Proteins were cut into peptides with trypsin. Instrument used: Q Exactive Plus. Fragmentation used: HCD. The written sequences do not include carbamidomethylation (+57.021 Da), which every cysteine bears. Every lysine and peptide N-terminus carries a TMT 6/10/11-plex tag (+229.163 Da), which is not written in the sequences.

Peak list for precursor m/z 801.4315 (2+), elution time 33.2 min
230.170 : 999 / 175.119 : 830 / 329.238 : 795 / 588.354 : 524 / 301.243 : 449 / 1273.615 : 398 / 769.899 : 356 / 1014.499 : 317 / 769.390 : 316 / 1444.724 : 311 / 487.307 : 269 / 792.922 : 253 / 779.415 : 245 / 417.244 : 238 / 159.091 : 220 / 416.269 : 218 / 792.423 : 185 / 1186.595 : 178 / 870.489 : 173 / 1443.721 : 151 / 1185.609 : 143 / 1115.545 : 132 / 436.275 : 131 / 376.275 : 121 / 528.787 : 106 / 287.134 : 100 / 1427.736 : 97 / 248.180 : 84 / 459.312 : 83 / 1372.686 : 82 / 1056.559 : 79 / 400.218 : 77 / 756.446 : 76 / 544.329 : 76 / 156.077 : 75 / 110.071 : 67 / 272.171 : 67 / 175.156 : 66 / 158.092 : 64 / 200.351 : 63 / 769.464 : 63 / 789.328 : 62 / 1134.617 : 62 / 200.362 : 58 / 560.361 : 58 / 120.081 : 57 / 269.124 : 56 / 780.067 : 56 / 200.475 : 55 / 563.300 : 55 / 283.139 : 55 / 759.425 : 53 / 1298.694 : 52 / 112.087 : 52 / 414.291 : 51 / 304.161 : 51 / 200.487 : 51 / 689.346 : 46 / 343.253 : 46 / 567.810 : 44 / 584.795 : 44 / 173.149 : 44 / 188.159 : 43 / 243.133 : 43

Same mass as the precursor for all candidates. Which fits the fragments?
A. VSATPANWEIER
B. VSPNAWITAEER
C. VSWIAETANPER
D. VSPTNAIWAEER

A
How many b and y ions match? 16 for A, 8 for B, 8 for C and 8 for D.

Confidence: very strong
Peak labels:
mz,ion
112.087,imm. R-NH3
158.092,y1-NH3
159.091,imm. W
175.119,y1
230.170,intact tag
243.133,internal-EI
283.139,internal-PAN
287.134,y2-NH3
301.243,a1
304.161,y2
329.238,b1
400.218,y3-NH3
416.269,b2
417.244,y3
459.312,a3
487.307,b3
560.361,a4
584.795,y10-H2O++
588.354,b4
756.446,b6
792.423,parent-H2O++
792.922,parent-H2O++ iso1
870.489,b7
1014.499,y8
1056.559,b8
1115.545,y9
1185.609,b9
1273.615,y11
1298.694,b10
1427.736,b11